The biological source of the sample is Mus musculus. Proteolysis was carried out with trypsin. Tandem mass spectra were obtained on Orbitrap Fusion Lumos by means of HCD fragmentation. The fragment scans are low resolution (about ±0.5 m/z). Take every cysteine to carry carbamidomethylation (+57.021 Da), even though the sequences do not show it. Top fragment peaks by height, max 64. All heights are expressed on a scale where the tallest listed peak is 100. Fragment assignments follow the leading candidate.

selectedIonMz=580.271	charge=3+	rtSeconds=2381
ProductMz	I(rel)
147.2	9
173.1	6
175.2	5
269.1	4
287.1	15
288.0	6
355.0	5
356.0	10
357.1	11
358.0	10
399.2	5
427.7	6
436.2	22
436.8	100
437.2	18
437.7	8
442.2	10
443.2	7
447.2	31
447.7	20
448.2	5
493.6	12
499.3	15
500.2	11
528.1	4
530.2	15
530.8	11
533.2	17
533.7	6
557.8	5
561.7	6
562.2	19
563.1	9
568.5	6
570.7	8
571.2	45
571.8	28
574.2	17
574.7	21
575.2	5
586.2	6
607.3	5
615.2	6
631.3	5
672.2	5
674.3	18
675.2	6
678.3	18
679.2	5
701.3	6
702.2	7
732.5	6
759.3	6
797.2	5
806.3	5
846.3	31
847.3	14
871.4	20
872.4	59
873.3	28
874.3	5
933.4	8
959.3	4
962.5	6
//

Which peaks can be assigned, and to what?
mz,ion
147.2,y1+
356.0,y10+++
399.2,b3+
447.2,y8++
533.2,y10++
574.2,precursor-H2O+++
607.3,y5+
631.3,b11++
674.3,b5+
675.2,b5+ M+1
678.3,y6+
679.2,y6+ M+1
732.5,b13++
806.3,y7+
846.3,b7+
847.3,b7+ M+1
933.4,b8+

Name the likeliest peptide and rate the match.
{"RIECDGDSKAETTEK": 0.99}

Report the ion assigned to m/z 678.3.
m/z: 678.3 | Ion: y6+ | Description: the last 6 residues (AETTEK), charge 1+